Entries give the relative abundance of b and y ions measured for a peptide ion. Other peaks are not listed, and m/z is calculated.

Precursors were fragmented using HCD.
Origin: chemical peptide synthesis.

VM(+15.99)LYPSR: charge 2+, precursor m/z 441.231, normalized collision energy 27
175.119 [4] (y1)
247.111 [34] (b2)
262.151 [1] (y2)
359.204 [37] (y3)
360.195 [22] (b3)
391.697 [13] (y6^2)
522.267 [37] (y4)
635.351 [100] (y5)
782.387 [11] (y6)

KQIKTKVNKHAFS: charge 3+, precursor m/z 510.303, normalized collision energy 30
106.050 [23] (y1)
253.118 [69] (y2)
257.161 [8] (b2)
364.245 [23] (b6^2)
413.779 [23] (b7^2)
461.214 [23] (y4)
534.848 [23] (b9^2)
580.333 [38] (y10^2)
589.309 [15] (y5)
603.378 [15] (b10^2)
636.875 [100] (y11^2)
638.896 [85] (b11^2)
700.904 [92] (y12^2)
703.352 [38] (y6)
712.430 [15] (b12^2)
802.421 [23] (y7)

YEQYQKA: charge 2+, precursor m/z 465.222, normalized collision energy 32
218.150 [100] (y2)
293.113 [70] (b2)
346.208 [26] (y3)
421.172 [37] (b3)
509.272 [53] (y4)
584.235 [5] (b4)
637.330 [51] (y5)
766.373 [59] (y6)

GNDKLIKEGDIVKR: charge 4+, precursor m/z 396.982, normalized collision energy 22
172.072 [10] (b2)
258.187 [50] (y4^2)
303.214 [20] (y2)
315.522 [20] (y8^3)
402.282 [20] (y3)
408.732 [30] (y7^2)
433.610 [40] (y11^3)
471.952 [100] (y12^3)
472.780 [50] (y8^2)
528.278 [20] (b5)
535.777 [50] (b10^2)
585.864 [10] (y10^2)
641.362 [10] (b6)

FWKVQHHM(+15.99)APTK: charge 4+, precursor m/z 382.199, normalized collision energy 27
147.113 [61] (y1)
248.160 [32] (y2)
334.155 [19] (b2)
345.213 [76] (y3)
350.676 [29] (y6^2)
370.848 [15] (b8^3)
398.213 [22] (y10^3)
416.250 [34] (y4)
419.205 [31] (y7^2)
460.240 [100] (y11^3)
483.235 [15] (y8^2)
532.769 [94] (y9^2)
555.769 [9] (b8^2)
563.286 [23] (y5)
591.287 [27] (b9^2)
596.816 [78] (y10^2)
700.345 [24] (y6)
826.436 [22] (b6)
837.404 [15] (y7)

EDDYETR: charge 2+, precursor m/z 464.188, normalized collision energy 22
175.119 [16] (y1)
245.077 [8] (b2)
276.167 [70] (y2)
284.640 [9] (y4^2)
342.153 [11] (y5^2)
360.104 [2] (b3)
399.667 [1] (y6^2)
405.209 [100] (y3)
568.273 [35] (y4)
683.299 [30] (y5)
798.326 [7] (y6)

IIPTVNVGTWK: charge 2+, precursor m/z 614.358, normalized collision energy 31
147.113 [13] (y1)
227.175 [12] (b2)
333.192 [4] (y2)
434.240 [3] (y3)
491.261 [11] (y4)
501.274 [100] (y9^2)
590.330 [7] (y5)
704.373 [16] (y6)
803.441 [29] (y7)
904.489 [27] (y8)
1001.541 [55] (y9)